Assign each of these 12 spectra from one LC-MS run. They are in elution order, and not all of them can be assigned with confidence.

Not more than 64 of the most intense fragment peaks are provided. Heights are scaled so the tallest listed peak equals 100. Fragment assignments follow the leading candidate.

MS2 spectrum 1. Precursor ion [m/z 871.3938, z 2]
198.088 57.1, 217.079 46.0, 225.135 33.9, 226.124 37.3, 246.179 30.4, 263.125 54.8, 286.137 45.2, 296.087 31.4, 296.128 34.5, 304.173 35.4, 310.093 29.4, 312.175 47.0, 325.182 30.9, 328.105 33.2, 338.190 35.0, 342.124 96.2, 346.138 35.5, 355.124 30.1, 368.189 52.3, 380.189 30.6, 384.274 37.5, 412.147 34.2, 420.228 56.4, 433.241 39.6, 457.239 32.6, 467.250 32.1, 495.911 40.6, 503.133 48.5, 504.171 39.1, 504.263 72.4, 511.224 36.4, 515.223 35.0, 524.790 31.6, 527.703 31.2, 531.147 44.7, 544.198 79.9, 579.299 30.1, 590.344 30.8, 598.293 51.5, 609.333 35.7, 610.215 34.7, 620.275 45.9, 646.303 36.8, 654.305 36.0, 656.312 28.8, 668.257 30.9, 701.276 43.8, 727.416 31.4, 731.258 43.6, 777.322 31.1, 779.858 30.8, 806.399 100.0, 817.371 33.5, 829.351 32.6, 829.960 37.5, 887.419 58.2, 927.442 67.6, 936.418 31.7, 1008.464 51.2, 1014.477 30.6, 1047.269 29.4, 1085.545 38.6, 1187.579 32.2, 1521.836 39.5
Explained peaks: no assignments
Assignment: unassigned

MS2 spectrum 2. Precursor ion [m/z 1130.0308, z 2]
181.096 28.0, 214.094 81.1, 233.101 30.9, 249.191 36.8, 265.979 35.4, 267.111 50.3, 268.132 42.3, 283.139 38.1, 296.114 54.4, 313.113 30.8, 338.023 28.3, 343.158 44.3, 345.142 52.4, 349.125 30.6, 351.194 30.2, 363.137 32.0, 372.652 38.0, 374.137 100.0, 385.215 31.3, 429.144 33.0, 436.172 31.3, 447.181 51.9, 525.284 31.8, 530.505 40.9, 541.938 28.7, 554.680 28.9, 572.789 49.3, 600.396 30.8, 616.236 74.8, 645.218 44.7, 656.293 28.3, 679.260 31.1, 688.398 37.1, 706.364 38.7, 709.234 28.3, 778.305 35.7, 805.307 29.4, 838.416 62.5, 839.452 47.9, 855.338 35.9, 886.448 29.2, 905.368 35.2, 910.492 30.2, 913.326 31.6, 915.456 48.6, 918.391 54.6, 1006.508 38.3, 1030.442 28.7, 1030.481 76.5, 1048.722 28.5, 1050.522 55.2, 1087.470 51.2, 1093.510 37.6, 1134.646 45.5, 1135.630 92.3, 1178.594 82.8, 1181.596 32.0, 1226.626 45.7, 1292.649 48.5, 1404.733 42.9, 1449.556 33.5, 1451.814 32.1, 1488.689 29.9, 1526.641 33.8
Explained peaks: b4 345.142, y9 1050.522, y10 1178.594, y12 1404.733
Assignment: GGETSEMYLIQPDTSSKPYR
Chance of being right: 0.60

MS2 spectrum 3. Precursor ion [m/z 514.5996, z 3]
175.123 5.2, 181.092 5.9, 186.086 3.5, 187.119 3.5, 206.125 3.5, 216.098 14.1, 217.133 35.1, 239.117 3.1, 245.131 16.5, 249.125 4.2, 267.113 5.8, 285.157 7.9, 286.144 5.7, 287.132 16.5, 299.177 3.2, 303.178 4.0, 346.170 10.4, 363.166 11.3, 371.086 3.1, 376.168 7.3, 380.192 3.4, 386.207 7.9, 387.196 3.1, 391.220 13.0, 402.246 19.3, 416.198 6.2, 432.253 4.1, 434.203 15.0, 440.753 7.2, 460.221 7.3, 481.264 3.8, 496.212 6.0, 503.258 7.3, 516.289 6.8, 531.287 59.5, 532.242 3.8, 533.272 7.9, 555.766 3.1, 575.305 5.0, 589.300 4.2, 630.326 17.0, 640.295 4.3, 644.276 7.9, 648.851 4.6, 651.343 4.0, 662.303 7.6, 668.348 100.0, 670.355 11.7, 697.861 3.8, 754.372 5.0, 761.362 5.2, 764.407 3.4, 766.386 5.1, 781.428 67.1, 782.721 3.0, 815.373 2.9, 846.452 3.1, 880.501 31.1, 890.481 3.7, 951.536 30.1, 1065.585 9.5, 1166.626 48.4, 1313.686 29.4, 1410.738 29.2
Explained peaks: int(NA) 186.086, int(TN) 216.098, int(FT) 249.125, int(NAV) 285.157, y2 303.178, int(FTN) 363.166, b3 376.168, int(IHE) 380.192, y6^2 391.220, y3 402.246, int(FTNA) 434.203, y7^2 440.753, int(PFTN) 460.221, y4 531.287, y10-NH3^2 575.305, int(PFTNAV) 630.326, b6-H2O 644.276, b6 662.303, y5 668.348, b7 761.362, y6-NH3 764.407, y6 781.428, y7 880.501, y8 951.536, y9 1065.585, y10 1166.626, y11 1313.686, y12 1410.738
Assignment: MPFTNAVIHEVQR
Chance of being right: 0.99

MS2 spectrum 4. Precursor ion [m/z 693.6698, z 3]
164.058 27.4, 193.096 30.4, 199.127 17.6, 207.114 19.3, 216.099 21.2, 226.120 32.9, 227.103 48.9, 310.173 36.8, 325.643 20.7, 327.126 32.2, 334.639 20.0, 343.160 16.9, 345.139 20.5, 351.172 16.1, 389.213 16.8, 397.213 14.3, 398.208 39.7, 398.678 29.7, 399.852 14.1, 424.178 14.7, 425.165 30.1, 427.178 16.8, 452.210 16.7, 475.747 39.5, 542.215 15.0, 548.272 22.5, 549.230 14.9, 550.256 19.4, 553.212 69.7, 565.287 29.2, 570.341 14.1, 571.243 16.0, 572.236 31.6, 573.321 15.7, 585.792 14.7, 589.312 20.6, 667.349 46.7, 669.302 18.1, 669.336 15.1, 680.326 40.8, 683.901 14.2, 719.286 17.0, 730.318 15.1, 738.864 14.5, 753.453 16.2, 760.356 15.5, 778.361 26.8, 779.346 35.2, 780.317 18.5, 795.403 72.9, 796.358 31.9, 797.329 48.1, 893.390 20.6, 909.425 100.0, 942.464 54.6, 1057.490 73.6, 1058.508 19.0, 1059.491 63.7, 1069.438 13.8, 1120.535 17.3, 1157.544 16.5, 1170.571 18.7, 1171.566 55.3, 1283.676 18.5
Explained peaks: b2 216.099, y2 310.173, b3-H2O 327.126, b3 345.139, y6^2 398.208, b4-H2O 424.178, b4-NH3 425.165, b5 571.243, y9^2 585.792, y5 667.349, y6-NH3 778.361, y6 795.403, b7 796.358, b8 909.425, y7 942.464, y8 1057.490, b10-NH3 1120.535, y9 1170.571, y10 1283.676
Assignment: QSEPEPQILDFQTQQYK
Chance of being right: 0.99

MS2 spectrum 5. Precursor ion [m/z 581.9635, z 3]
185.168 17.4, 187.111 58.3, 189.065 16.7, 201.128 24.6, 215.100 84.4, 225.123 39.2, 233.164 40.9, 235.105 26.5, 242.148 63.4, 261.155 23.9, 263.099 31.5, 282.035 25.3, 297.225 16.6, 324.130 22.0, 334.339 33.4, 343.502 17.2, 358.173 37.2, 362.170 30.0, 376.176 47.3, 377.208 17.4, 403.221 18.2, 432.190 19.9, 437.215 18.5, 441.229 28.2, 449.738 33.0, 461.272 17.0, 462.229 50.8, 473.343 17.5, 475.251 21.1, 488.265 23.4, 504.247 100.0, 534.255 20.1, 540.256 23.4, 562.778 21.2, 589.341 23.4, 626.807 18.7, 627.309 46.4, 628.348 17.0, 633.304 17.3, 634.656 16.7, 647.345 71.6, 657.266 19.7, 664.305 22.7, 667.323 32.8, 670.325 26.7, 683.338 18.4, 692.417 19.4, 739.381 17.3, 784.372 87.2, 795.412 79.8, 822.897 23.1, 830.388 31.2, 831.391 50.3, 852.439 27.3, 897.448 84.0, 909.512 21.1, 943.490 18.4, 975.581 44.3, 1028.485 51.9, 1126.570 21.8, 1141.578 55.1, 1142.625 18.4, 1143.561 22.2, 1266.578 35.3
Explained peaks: a2 187.111, b2 215.100, b3 362.170, y4 462.229, b4 475.251, y10-NH3^2 562.778, y11-NH3^2 626.807, y6 670.325, y12-NH3^2 683.338, y7 784.372, y14^2 822.897, y8 897.448, b8-NH3 943.490, y9 1028.485, y10 1141.578
Assignment: VDFLQLMLNAHNNSK
Chance of being right: 0.99

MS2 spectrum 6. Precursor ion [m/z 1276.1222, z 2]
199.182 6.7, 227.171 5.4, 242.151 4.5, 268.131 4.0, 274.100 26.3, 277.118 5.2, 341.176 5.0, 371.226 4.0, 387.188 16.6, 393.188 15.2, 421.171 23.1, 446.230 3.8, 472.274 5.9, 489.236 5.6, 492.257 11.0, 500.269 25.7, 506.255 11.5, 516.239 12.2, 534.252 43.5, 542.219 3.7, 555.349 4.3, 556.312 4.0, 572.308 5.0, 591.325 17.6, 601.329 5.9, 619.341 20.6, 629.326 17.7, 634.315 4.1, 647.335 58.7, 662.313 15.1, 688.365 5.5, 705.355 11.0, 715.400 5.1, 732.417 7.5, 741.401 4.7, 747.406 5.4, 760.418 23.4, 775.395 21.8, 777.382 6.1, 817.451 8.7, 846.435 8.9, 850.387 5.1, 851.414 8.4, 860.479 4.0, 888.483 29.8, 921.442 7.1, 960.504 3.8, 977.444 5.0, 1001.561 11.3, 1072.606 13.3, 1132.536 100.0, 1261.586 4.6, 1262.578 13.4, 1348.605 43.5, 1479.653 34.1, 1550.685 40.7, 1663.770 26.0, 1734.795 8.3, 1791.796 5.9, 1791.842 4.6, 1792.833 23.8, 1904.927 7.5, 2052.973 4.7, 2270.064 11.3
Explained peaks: a2 199.182, b2 227.171, int(SGE) 274.100, int(EF) 277.118, b4 371.226, int(ISGE) 387.188, y3 393.188, int(SGEF) 421.171, a5 472.274, y4 492.257, b5 500.269, int(PNAGSD) 542.219, y5 591.325, a6 619.341, b6-H2O 629.326, b6 647.335, b7 760.418, b8 817.451, a9 860.479, b9 888.483, y9 921.442, b10 1001.561, b11 1072.606, y11 1132.536, y12 1261.586, y13 1348.605, y14 1479.653, y15 1550.685, y16 1663.770, y17 1734.795, y18 1791.842, y19 1904.927
Assignment: LISGEFIGALAMSEPNAGSDVVSMR
Chance of being right: 0.99

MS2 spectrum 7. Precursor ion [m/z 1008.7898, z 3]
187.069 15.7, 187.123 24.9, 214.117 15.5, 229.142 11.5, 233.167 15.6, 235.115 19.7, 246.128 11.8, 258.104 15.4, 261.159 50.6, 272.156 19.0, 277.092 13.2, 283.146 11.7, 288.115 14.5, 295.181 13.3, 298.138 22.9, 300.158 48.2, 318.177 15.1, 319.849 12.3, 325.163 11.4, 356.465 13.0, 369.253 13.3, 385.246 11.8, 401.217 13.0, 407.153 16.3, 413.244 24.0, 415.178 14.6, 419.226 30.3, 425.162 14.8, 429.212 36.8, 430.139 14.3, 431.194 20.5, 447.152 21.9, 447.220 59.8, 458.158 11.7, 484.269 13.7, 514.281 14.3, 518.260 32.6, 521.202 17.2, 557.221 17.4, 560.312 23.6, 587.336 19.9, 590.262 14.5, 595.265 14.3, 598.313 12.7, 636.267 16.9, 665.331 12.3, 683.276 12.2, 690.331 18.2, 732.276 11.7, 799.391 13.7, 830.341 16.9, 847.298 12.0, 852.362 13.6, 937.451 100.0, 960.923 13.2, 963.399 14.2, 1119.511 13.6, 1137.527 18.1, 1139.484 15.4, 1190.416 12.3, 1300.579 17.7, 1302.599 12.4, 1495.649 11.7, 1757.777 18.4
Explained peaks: b2 187.069, int(AEG) 258.104, a3 272.156, b3 300.158, int(GLF) 318.177, int(YQD) 407.153, int(ADEV) 415.178, a4 419.226, b4-H2O 429.212, int(LMAD) 431.194, int(MADE) 447.152, b4 447.220, y4 518.260, b5 560.312, y5 665.331, y8 937.451, y10-H2O 1119.511, y10 1137.527, y11 1300.579
Assignment: EGLFLMADEVYQDNVYAEGSQFHSFK
Chance of being right: 0.90

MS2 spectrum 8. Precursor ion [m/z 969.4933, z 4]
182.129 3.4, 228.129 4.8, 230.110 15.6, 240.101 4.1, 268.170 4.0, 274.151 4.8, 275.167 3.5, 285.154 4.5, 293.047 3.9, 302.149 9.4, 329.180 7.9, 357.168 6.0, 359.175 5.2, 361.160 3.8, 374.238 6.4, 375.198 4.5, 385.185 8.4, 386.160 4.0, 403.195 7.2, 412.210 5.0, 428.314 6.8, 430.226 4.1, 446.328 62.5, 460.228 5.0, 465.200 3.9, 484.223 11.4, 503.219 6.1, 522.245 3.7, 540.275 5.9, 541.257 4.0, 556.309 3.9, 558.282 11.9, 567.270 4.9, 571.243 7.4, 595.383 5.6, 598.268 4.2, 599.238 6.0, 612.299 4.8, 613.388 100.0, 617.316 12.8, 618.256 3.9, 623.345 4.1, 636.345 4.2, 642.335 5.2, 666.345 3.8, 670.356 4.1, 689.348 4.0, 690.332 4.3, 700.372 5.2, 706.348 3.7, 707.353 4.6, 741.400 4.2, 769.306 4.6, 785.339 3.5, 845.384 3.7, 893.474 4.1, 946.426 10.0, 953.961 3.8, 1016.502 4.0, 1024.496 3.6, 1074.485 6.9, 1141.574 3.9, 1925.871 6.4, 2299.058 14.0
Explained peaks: b2 230.110, b3 329.180, b4-H2O 412.210, b4 430.226, b5-H2O 540.275, b5-NH3 541.257, b5 558.282, b8 946.426, b9 1074.485
Assignment: TQVTQMQEQVPGFTPGLAILQVGDRDDSNLYINVK
Chance of being right: 0.60

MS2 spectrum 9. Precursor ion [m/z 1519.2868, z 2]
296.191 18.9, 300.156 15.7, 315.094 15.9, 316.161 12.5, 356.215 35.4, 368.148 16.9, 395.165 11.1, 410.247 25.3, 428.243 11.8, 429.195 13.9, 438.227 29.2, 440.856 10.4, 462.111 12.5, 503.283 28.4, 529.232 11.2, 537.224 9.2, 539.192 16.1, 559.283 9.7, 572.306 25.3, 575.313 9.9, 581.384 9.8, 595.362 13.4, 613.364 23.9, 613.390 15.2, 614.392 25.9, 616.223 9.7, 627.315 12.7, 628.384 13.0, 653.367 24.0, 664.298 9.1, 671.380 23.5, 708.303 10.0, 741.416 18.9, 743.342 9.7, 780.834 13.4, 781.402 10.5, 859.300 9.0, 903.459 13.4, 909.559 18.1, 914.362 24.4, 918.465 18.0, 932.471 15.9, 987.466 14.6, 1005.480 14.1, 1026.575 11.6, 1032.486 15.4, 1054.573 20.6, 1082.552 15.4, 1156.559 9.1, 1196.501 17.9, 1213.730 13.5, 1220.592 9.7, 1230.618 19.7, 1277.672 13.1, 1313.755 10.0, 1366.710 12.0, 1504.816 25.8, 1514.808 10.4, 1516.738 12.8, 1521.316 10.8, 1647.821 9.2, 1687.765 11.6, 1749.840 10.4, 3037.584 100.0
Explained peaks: b3 356.215, y3 438.227, b4 503.283, b5-H2O 572.306, b6-H2O 671.380, y6 781.402, b8 918.465, b9-H2O 987.466, b9 1005.480, y13 1504.816, b14-NH3 1516.738, b16 1647.821, p 3037.584
Assignment: ELLFSVDNSISQSIGGVILFHETLYQK
Chance of being right: 0.90

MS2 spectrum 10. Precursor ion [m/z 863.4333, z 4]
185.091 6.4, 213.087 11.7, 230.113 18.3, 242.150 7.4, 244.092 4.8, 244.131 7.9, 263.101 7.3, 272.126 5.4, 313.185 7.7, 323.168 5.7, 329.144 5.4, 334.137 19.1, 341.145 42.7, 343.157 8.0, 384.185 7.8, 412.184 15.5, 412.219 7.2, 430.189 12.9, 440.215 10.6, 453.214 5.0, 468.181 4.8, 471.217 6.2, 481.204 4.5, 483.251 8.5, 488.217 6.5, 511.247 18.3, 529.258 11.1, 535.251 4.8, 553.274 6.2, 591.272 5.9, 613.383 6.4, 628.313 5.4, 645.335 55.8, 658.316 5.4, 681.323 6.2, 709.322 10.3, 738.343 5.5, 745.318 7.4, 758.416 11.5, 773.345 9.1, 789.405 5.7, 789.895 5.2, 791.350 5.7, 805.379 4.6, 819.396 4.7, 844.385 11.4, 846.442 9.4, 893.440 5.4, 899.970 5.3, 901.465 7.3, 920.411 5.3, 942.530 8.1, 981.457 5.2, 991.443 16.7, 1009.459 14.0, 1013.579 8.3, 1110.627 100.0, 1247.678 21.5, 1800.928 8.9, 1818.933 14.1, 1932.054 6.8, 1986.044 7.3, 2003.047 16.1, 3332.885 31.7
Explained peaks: int(PD-CO) 185.091, int(PD) 213.087, int(IQ) 242.150, int(DQ) 244.092, a3 244.131, int(FD) 263.101, b3 272.126, int(AIQ) 313.185, y5^2 323.168, b4 329.144, int(FDA) 334.137, int(PDQ) 341.145, int(DQV) 343.157, b5-H2O 412.184, b5 430.189, int(NDTH) 468.181, int(QLND) 471.217, int(FDAF) 481.204, b6-H2O 511.247, b6 529.258, y5-NH3 628.313, y5 645.335, b7-H2O 658.316, y6 758.416, b8-H2O 773.345, y14^2 789.405, b8 791.350, b9-H2O 844.385, y16-NH3^2 901.465, y8 942.530, a10 981.457, b10-H2O 991.443, b10 1009.459, y9 1013.579, y10 1110.627, y11 1247.678, y16-H2O 1800.928, y16 1818.933, y17 1932.054, y18-NH3 1986.044, y18 2003.047
Assignment: DGVGTVFDAFPDQVAIQLNDTHPALAIPELMR
Chance of being right: 0.99

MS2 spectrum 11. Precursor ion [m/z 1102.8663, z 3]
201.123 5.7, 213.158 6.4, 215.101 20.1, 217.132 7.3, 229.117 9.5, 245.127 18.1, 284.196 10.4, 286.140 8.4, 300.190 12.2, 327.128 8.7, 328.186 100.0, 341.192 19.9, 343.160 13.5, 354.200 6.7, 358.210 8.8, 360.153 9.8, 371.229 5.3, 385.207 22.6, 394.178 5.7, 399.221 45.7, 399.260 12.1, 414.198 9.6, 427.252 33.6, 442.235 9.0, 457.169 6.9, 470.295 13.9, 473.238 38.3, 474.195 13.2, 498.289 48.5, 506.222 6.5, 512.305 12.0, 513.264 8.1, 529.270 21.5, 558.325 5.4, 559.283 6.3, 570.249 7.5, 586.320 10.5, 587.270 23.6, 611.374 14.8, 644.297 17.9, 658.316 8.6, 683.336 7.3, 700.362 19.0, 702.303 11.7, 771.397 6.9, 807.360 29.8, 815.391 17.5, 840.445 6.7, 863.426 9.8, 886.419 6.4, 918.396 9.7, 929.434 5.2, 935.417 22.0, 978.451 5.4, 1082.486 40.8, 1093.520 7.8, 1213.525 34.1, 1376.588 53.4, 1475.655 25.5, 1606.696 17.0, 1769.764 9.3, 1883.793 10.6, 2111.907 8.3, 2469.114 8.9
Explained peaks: b2 215.101, int(IVA) 284.196, a3 300.190, int(NDP) 327.128, b3 328.186, y3 341.192, int(IND) 343.160, int(PFI) 358.210, int(DPF) 360.153, int(DIVA) 399.221, a4 399.260, int(AIND) 414.198, b4 427.252, y4 442.235, a5 470.295, int(DPFI) 473.238, int(NDPF) 474.195, b5 498.289, y5 529.270, b6 611.374, y6 644.297, y7 807.360, b8 840.445, y8-NH3 918.396, y8 935.417, y9 1082.486
Assignment: VDIVAINDPFINLNYM[Oxidation]VYIFQYDSTHGK with an M+1 precursor
Chance of being right: 0.75
Could also be: VDIVAINDPFIDLNYM[Oxidation]VYM[Oxidation]LQYDSTHGK [0.15]
Another sequence also explains some of the peaks.

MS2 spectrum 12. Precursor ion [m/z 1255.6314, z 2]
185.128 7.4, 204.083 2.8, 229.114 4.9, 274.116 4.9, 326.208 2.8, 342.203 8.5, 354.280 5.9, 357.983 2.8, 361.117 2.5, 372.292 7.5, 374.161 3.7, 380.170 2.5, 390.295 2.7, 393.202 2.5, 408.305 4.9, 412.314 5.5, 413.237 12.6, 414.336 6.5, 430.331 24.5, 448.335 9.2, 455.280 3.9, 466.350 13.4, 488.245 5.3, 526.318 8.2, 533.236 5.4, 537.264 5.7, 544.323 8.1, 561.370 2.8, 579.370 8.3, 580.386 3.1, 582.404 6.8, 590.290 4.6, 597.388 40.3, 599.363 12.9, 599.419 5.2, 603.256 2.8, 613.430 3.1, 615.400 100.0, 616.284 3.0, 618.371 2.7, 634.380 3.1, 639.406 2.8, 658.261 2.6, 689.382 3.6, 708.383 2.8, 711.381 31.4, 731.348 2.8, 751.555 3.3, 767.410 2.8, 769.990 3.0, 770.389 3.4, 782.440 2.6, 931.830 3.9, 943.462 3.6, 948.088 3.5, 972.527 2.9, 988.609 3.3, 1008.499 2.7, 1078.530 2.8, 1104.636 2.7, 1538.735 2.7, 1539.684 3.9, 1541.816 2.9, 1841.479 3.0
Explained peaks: b2 229.114, b3 342.203, b4 455.280, b5 526.318, b6 639.406, b9 972.527, y8 1008.499, y14 1538.735
Assignment: IDLIAIADFAAGAMENWGLVTYR
Chance of being right: 0.60

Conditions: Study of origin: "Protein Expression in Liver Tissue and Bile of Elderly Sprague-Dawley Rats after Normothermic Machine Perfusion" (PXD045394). The sample material stems from Rattus norvegicus. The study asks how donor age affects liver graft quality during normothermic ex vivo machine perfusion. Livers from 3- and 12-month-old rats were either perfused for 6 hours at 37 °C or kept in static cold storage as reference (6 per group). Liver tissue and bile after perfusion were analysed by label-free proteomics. The peptides come from proteins digested with trypsin. Mass spectrometer used: impact II.